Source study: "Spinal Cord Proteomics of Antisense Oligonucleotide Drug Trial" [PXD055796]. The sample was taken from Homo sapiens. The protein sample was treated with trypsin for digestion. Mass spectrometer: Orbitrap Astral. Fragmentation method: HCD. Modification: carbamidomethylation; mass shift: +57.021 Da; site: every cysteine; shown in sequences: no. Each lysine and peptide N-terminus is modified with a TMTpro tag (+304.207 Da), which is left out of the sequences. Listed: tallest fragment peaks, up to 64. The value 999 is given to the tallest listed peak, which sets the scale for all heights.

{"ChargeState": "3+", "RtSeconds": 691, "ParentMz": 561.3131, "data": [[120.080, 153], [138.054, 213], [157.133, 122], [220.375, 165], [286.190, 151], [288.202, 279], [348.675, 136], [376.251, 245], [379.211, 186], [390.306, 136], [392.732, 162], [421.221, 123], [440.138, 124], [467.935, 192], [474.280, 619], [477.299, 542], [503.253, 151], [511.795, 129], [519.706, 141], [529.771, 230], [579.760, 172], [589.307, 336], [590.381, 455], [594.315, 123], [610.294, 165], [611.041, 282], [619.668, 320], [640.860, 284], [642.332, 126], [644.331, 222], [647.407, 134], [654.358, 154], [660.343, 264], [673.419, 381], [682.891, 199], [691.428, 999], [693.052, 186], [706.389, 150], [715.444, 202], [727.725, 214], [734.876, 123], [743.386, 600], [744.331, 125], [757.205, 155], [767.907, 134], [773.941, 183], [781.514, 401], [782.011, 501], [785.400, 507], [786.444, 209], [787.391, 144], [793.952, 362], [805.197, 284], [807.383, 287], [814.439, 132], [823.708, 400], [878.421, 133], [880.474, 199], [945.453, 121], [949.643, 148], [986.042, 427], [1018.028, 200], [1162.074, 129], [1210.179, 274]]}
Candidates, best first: {"ATLTLAM[Oxidation]ADWLR": 0.99}
Precursor mass error: -1.1 ppm; Intensity explained: 34%; Protein: Synemin (SYNM, O15061); Position in protein: 281-292; Residues the ladder does not order: L11-R12
Labelled peaks:
- y2, 288.20
- b1, 376.25
- y3, 474.28
- b2, 477.30
- y4, 589.31
- b3, 590.38
- y10-H2O++, 594.32
- y5-H2O, 642.33
- y5, 660.34
- b4-H2O, 673.42
- b4, 691.43
- y6-CH4SO, 743.39
- y6, 807.38
- y7, 878.42